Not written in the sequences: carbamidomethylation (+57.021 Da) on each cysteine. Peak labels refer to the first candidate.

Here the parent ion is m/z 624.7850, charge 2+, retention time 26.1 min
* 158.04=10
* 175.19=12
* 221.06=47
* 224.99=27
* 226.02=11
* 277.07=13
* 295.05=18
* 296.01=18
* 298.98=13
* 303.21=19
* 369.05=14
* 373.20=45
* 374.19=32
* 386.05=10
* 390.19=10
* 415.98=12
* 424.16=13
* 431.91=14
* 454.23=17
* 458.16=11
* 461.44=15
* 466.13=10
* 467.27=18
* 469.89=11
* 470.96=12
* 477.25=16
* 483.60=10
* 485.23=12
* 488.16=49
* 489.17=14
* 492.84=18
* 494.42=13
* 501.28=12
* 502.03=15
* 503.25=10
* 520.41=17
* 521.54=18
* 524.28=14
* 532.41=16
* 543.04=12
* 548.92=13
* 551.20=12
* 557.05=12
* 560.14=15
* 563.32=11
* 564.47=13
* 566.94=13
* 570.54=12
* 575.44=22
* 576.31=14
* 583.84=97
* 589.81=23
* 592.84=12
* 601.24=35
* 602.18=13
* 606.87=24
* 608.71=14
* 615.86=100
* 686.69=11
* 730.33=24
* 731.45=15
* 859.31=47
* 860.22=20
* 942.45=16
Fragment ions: 158.04: y1-NH3, 175.19: y1, 224.99: b2-H2O, 303.21: y3, 374.19: y4, 390.19: b3, 488.16: y5, 489.17: y5 iso1, 502.03: b4-NH3, 601.24: y6, 602.18: y6 iso1, 615.86: precursor-H2O(2+), 730.33: y7, 731.45: y7 iso1, 859.31: y8, 860.22: y8 iso1
Best hit: QNM(+15.99)EELNAGAR
Confidence: confident
Close rivals: none
PTMs: oxidation on M3 | Backbone bonds with an ion: 7 of 10 | From protein: Cysteine--tRNA ligase (cysS, D6GRR5) | Residues: 156-166 | Residues the ladder does not order: Q1-M3, G9-A10

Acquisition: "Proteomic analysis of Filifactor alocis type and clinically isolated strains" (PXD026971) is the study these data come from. Species sampled: Filifactor alocis. Sample details: material: cells; medium: fastidious anaerobe agar; time: 3 days; extract: tryptic digest (PreOmics iST). Proteolysis was carried out with trypsin. The instrument in this experiment was Orbitrap Fusion; ions were fragmented by HCD. Fragment m/z values are accurate only to about 0.5.